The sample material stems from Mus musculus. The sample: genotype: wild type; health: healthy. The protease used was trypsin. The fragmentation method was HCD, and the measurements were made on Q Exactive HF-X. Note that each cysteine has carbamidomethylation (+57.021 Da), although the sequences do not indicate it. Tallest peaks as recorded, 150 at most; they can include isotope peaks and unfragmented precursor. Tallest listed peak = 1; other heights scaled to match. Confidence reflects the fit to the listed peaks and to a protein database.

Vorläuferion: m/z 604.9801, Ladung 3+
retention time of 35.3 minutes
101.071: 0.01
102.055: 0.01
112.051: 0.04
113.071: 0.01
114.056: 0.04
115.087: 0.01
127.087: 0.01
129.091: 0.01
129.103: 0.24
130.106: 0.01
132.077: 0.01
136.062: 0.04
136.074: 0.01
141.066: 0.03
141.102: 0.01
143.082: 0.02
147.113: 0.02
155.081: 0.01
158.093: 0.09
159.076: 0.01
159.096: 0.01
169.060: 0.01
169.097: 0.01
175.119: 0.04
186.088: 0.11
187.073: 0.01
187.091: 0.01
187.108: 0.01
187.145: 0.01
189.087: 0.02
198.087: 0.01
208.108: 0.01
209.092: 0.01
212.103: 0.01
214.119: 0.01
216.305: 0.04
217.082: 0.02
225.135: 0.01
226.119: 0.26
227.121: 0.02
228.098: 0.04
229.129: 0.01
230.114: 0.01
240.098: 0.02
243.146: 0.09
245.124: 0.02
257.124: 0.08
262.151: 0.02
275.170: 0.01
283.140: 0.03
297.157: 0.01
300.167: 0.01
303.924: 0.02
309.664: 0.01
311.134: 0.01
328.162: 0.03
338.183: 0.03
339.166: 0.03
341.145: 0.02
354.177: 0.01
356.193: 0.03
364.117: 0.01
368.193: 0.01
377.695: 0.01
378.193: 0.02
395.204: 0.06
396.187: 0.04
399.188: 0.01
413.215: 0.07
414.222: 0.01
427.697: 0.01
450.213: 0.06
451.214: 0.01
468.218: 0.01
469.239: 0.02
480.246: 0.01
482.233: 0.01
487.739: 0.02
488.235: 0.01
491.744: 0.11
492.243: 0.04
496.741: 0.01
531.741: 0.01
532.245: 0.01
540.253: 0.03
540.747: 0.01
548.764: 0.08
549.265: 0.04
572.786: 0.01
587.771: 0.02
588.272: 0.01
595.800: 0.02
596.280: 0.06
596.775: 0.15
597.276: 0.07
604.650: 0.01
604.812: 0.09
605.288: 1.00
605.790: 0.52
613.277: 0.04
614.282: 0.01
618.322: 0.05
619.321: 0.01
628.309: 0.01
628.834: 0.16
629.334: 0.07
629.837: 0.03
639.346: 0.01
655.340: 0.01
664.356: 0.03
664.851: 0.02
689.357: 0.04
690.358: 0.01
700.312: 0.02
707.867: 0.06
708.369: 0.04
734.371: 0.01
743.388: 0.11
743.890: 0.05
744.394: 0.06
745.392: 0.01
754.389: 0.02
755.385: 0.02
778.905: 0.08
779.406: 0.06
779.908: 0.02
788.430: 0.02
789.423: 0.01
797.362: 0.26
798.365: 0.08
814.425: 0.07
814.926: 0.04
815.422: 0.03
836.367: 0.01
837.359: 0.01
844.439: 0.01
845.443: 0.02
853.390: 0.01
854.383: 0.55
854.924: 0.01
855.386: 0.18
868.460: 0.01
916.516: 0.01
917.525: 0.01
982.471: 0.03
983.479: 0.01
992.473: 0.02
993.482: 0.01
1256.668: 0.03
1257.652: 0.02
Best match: NAAAASAPGADKVAPGTSTR (98%)
Modifications: none
Chemical formula: C74H125N25O28
Precursor error: +3.2 ppm
Share of listed intensity explained: 27%
Organism: Mus musculus
Observed mass: 1811.918 Da
Order not shown by the fragments: N1-A2, P8-D11, P15-T19
Fragment assignments:
158.09 → a2
159.10 → a2 isotope
169.06 → b2-NH3
175.12 → y1
186.09 → b2
187.09 → b2 isotope
212.10 → internal AAS-H2O
214.12 → internal AAA
226.12 → internal APG
227.12 → internal APG isotope
229.13 → a3
230.11 → internal AAS
240.10 → b3-NH3
257.12 → b3
297.16 → internal APGA
300.17 → a4
309.66 → y6++
311.13 → b4-NH3
328.16 → b4
341.15 → internal PGAD
468.22 → b6-H2O
469.24 → internal PGADK
618.32 → y6
619.32 → y6 isotope
628.83 → y13++
629.33 → y13++ isotope
629.84 → y13++ 2nd isotope
655.34 → y14-H2O++
664.36 → y14++
689.36 → y7
690.36 → y7 isotope
707.87 → y15++
708.37 → y15++ isotope
743.39 → y16++
743.89 → y16++ isotope
744.39 → y16++ 2nd isotope
778.91 → y17++
779.41 → y17++ isotope
779.91 → y17++ 2nd isotope
788.43 → y8
814.43 → y18++
814.93 → y18++ isotope
815.42 → y18++ 2nd isotope
916.52 → y9
917.53 → y9 isotope
1256.67 → y13